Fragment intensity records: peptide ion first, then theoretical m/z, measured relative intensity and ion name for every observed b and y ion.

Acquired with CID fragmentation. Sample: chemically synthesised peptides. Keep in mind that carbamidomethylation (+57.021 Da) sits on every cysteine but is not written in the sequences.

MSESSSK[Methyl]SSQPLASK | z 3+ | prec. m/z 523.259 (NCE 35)
718.865 [100] = y14^2
675.349 [64] = y13^2
610.828 [31] = y12^2
515.319 [11] = y5
567.312 [10] = y11^2
219.080 [8] = b2
348.122 [2] = b3
376.168 [2] = b7^2
435.154 [2] = b4
463.200 [2] = b9^2
480.280 [2] = y9^2
817.441 [2] = y8
258.163 [1] = y5^2
632.298 [1] = b12^2
643.377 [1] = y6

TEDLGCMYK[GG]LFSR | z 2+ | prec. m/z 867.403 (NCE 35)
1275.597 [100] = y9
752.358 [91] = y11^2
522.303 [83] = y4
764.441 [76] = y5
694.844 [73] = y10^2
927.505 [73] = y6
1058.545 [63] = y7
807.301 [61] = b7
409.219 [54] = y3
1218.576 [50] = y8
346.124 [38] = b3
1212.502 [37] = b9
1325.586 [33] = b10
1472.655 [26] = b11
609.792 [21] = y8^2
638.302 [20] = y9^2
676.261 [20] = b6
970.365 [19] = b8
1503.708 [12] = y11
262.151 [11] = y2
459.209 [11] = b4
736.831 [9] = b11^2
1388.681 [9] = y10
516.230 [8] = b5
1559.687 [7] = b12
780.347 [5] = b12^2
464.256 [4] = y6^2
663.297 [3] = b10^2
529.776 [1] = y7^2

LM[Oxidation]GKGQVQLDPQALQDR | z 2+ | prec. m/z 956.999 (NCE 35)
827.437 [100] = y7
1086.561 [51] = b10
826.939 [12] = y15^2
942.464 [11] = y8
1183.614 [11] = b11
1467.755 [8] = y13
1055.548 [6] = y9
1282.675 [6] = y11
730.392 [5] = b7
858.450 [4] = b8
1738.879 [4] = b16
602.326 [3] = y5
971.534 [3] = b9
418.204 [2] = y3
531.289 [2] = y4
631.323 [2] = b6
1495.794 [2] = b14
446.243 [1] = b4
798.429 [1] = y14^2
1311.673 [1] = b12
1382.710 [1] = b13
1410.734 [1] = y12

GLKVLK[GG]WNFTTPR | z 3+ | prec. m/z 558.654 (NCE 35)
474.267 [100] = y4
621.336 [83] = y5
511.360 [72] = b5
582.301 [68] = y8^2
527.314 [45] = b8^2
735.378 [37] = y6
753.498 [34] = b6
600.848 [26] = b9^2
373.219 [23] = y3
752.425 [18] = y11^2
470.292 [17] = b7^2
398.276 [16] = b4
651.372 [14] = b10^2
688.378 [14] = y10^2
921.458 [14] = y7
272.172 [13] = y2
461.233 [13] = y7^2
638.844 [10] = y9^2
701.896 [8] = b11^2
939.577 [7] = b7
377.253 [6] = b6^2
299.208 [4] = b3
368.193 [4] = y6^2
750.422 [4] = b12^2
311.171 [3] = y5^2
171.113 [2] = b2
175.119 [2] = y1
187.113 [2] = y3^2
808.967 [1] = y12^2
1053.620 [1] = b8

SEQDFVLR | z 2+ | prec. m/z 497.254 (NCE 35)
777.425 [100] = y6
389.216 [63] = y6^2
649.367 [50] = y5
217.082 [41] = b2
288.203 [29] = y2
387.271 [24] = y3
534.340 [22] = y4
819.388 [13] = b7
175.119 [12] = y1
460.167 [12] = b4
706.304 [11] = b6
345.140 [10] = b3
607.236 [10] = b5
453.738 [4] = y7^2

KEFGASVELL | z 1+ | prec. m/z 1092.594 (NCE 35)
961.499 [100] = b9
848.415 [47] = b8
719.372 [35] = b7
533.272 [13] = b5
620.304 [9] = b6
835.456 [9] = y8
964.499 [4] = y9
405.213 [2] = b3
462.235 [2] = b4
688.388 [2] = y7
473.297 [1] = y4

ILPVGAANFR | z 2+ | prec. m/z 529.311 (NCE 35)
416.227 [100] = y8^2
831.447 [16] = y8
227.175 [4] = b2
635.326 [4] = y6
423.297 [2] = b4
507.267 [1] = y4

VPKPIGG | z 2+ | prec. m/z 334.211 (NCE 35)
284.676 [100] = y6^2
568.345 [43] = y6
471.293 [17] = y5
197.128 [5] = b2
535.360 [5] = b5
133.061 [3] = y2
325.223 [3] = b3
343.198 [2] = y4

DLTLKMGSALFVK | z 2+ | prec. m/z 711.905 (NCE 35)
702.385 [100] = b6
852.465 [46] = y8
980.560 [24] = y9
721.424 [19] = y7
597.849 [16] = y11^2
654.391 [14] = y12^2
577.371 [10] = y5
547.326 [9] = y10^2
1030.560 [9] = b10
664.403 [8] = y6
1276.697 [8] = b12
330.166 [7] = b3
393.250 [7] = y3
1093.644 [7] = y10
1177.629 [7] = b11
589.318 [6] = b11^2
426.736 [5] = y8^2
443.250 [5] = b4
515.784 [5] = b10^2
846.439 [5] = b8
246.181 [4] = y2
459.242 [4] = b9^2
490.784 [4] = y9^2
506.334 [4] = y4
571.345 [4] = b5
917.476 [4] = b9
229.118 [3] = b2
638.852 [3] = b12^2
759.407 [3] = b7
1194.692 [3] = y11
380.207 [2] = b7^2
423.723 [2] = b8^2
351.696 [1] = b6^2

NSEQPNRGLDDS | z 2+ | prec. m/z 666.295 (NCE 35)
873.406 [100] = y8
613.773 [43] = b11^2
556.236 [26] = b5
996.486 [23] = b9
459.183 [21] = b4
331.125 [16] = b3
1001.465 [14] = y9
442.204 [10] = b8^2
826.380 [10] = b7
609.273 [9] = y11^2
202.082 [7] = b2
506.209 [6] = y5
1130.507 [6] = y10
336.104 [5] = y3
565.757 [5] = y10^2
1111.513 [5] = b10
498.746 [4] = b9^2
221.077 [3] = y2
437.207 [3] = y8^2
501.236 [3] = y9^2
883.402 [3] = b8
331.659 [2] = y6^2
449.188 [2] = y4
776.353 [2] = y7

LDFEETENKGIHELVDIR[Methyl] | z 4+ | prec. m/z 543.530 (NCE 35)
648.334 [100] = y16^3
686.676 [36] = y17^3
302.219 [18] = y2
623.967 [12] = b16^3
599.311 [9] = y15^3
229.118 [7] = b2
556.297 [6] = y14^3
513.283 [4] = y13^3
436.586 [1] = y11^3
516.314 [1] = y4
629.398 [1] = y5

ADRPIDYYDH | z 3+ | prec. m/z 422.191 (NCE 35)
597.230 [100] = y4
334.672 [67] = b6^2
434.167 [66] = y3
299.119 [58] = y4^2
539.751 [58] = y8^2
668.336 [34] = b6
712.257 [32] = y5
416.203 [31] = b7^2
553.309 [30] = b5
356.632 [29] = y5^2
413.174 [23] = y6^2
277.158 [17] = b5^2
343.172 [13] = b3
271.104 [12] = y2
187.071 [11] = b2
461.701 [9] = y7^2
136.055 [8] = y2^2
156.077 [8] = y1
497.735 [5] = b8^2
440.225 [4] = b4
555.249 [3] = b9^2
831.400 [3] = b7
217.587 [2] = y3^2

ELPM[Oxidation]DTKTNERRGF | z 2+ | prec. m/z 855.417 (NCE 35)
554.797 [100] = y9^2
790.896 [48] = y13^2
535.310 [24] = y4
1108.586 [11] = y9
772.878 [9] = b13^2
1175.525 [9] = b10
734.354 [8] = y12^2
379.209 [3] = y3
703.297 [3] = b6
879.443 [3] = y7
1046.482 [3] = b9
523.745 [2] = b9^2
602.249 [2] = b5
504.273 [1] = y8^2
664.353 [1] = y5
831.392 [1] = b7